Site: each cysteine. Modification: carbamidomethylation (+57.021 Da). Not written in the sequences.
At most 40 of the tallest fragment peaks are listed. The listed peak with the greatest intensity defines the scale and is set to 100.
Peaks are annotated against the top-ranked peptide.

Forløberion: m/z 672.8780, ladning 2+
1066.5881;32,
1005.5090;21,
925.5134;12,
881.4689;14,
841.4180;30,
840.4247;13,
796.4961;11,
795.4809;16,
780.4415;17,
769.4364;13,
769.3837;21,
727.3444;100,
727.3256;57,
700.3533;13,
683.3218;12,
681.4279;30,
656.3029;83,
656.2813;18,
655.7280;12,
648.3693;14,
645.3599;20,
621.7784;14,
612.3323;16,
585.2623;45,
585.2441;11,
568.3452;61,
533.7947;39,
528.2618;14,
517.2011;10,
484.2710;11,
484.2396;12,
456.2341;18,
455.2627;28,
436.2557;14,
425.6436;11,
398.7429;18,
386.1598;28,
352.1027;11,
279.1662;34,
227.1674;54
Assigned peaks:
279.1662 y2
568.3452 b5
681.4279 b6
795.4809 b7
1005.5090 y9
1066.5881 b10
Peptide call: ILIPMINEAAFI 80%

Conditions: The protein sample was treated with trypsin for digestion.